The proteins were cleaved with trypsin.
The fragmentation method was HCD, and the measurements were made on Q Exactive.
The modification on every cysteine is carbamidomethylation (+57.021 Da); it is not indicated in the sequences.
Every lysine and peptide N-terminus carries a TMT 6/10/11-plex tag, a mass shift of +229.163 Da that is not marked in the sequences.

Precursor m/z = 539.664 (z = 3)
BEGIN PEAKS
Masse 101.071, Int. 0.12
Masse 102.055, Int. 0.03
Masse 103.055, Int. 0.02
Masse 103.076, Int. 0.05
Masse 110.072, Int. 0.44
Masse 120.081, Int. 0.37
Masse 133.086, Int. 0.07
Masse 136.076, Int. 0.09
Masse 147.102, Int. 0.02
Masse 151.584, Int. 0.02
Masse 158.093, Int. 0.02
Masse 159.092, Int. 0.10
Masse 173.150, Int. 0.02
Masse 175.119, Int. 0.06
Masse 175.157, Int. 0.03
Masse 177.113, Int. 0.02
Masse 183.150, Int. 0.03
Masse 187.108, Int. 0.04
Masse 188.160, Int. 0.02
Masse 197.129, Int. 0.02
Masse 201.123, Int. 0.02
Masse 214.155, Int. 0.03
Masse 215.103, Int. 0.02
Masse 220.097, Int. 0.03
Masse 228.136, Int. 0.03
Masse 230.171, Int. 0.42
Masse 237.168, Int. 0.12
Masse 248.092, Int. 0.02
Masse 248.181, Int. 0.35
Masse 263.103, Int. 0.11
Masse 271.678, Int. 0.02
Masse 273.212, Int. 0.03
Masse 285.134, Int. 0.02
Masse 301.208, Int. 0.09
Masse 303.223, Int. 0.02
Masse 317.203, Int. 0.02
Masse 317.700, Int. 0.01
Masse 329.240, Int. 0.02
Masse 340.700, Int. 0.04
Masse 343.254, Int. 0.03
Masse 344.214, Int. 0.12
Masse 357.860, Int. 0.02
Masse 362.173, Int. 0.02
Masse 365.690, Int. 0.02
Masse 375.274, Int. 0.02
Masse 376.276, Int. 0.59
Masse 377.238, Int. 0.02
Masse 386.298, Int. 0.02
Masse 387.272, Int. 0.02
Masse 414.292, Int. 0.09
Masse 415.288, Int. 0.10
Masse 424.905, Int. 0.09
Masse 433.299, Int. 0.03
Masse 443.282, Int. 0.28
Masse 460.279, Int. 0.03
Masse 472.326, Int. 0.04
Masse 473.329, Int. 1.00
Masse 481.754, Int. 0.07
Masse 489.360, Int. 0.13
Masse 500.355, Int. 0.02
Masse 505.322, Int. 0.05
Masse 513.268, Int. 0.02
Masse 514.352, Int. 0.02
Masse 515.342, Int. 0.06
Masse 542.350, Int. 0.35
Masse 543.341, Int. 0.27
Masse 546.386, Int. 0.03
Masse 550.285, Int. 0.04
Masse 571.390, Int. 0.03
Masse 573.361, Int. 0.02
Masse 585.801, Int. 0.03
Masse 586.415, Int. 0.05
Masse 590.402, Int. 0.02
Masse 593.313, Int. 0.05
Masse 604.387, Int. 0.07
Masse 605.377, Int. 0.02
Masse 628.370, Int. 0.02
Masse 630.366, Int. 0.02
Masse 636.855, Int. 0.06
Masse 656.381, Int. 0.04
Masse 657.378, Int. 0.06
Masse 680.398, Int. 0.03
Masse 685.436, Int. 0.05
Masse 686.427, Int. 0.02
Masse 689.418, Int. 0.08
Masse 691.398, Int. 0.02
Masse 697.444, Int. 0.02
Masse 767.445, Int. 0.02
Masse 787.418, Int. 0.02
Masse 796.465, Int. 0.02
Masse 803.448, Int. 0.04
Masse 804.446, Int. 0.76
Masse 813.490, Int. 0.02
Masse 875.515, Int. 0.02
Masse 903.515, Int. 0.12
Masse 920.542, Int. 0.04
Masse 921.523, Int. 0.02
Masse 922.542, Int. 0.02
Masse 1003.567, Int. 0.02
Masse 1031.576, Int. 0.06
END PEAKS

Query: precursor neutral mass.
1615.970 Da, the result of (m/z minus 1.00728) times 3.

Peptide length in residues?
Residue count: 10.

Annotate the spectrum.
376.276 [y1 +K], 473.329 [y2 +P], 237.168 [y2^2+], 586.415 [y3 +I], 344.214 [b1 +N], 443.282 [b2 +V], 542.350 [b3 +V], 689.418 [b4 +F], 804.446 [b5 +D], 903.515 [b6 +V], 1031.576 [b7 +Q], 697.444 [y4-NH3], 787.418 [b5-NH3], 415.288 [a2], 514.352 [a3], 875.515 [a6], 187.108 [internal DV-CO], 215.103 [internal DV], 228.136 [internal VQ], 263.103 [internal FD], 362.173 [internal VFD], 101.071 [Q immonium], 120.081 [F immonium], 230.171 [whole tag]

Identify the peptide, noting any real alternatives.
1. NVVFDVQIPK (prob. 99%)

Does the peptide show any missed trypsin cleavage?
Count: 0.

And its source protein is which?
Inter-alpha-trypsin inhibitor heavy chain H2 (ITIH2, P19823), residues 103 to 112.